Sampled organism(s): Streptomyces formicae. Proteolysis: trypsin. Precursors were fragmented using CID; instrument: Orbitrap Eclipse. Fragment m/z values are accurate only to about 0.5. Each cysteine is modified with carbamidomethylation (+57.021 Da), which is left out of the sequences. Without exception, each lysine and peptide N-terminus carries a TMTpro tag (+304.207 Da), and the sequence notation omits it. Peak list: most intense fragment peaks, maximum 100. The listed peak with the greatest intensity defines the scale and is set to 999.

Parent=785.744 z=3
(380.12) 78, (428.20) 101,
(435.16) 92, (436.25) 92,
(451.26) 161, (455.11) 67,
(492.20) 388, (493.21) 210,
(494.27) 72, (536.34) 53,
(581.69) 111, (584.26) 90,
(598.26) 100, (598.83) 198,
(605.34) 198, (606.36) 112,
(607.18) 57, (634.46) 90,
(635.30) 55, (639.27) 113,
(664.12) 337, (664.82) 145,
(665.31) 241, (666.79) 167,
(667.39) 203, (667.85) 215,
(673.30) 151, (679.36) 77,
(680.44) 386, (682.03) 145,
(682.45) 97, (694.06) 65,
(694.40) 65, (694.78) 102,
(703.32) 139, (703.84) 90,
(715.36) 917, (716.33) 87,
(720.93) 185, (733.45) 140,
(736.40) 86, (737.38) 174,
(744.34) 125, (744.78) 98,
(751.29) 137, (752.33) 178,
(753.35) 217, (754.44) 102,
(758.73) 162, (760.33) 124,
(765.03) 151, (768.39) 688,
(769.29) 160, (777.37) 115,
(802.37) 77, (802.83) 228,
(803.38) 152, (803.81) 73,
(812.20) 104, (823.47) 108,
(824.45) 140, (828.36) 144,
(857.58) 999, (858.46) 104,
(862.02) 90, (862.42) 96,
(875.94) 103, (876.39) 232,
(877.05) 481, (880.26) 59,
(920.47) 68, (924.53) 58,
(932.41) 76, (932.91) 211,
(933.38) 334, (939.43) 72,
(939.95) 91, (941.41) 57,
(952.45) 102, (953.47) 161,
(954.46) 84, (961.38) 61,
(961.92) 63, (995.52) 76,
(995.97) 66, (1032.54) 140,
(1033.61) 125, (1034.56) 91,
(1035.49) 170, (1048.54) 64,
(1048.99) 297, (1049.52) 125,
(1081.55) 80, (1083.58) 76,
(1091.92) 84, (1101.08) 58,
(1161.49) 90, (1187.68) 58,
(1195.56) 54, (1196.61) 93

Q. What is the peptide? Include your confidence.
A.
- ETVVEGIENGAEAFLGM(ox)LR | 99%

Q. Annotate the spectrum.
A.
- 435.16: y3+
- 492.20: y4+
- 605.34: y5+
- 634.46: b3+
- 666.79: b10++
- 715.36: b4-H2O+
- 716.33: b4-H2O+ isotope
- 733.45: b4+
- 752.33: y6+
- 802.37: b13++
- 823.47: y7+
- 862.42: b5+
- 875.94: b14++
- 932.41: b15++
- 952.45: y8+
- 1032.54: b7+
- 1161.49: b8+

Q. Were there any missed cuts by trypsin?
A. Count: 0.

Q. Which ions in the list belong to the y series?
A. y3, y4, y5, y6, y7 and y8.